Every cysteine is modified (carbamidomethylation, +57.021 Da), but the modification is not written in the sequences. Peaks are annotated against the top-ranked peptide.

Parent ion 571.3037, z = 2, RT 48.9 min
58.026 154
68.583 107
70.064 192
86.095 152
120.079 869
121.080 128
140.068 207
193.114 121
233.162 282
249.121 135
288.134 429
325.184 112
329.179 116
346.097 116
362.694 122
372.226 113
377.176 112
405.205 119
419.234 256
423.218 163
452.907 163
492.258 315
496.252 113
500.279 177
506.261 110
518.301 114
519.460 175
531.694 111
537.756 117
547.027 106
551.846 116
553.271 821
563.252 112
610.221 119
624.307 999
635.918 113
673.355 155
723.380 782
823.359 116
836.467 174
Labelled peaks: 624.31 -> y6+; 120.08 -> F immonium; 553.27 -> y5+; 723.38 -> y7+; 288.13 -> b3-H2O+; 419.23 -> b4+; 500.28 -> b5-H2O+; 836.47 -> y8+; 86.10 -> L/I immonium; 518.30 -> b5+; 496.25 -> y4+
Candidates, best first:
1. GTFIVAGGYTR: firm
Modified residues: none; Formula: C52H80N14O15; Monoisotopic mass: 1140.5928 Da; Matched intensity: 54%; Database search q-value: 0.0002; Precursor neutral mass: 1140.593 Da; Order taken from the database: G1-F3, G8-R11

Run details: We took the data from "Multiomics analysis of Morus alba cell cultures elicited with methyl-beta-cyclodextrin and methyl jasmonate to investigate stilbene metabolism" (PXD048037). The sample under study is from Morus alba. Proteolysis: trypsin. The spectra come from 6550 iFunnel Q-TOF LC/MS, and fragmentation was by CID.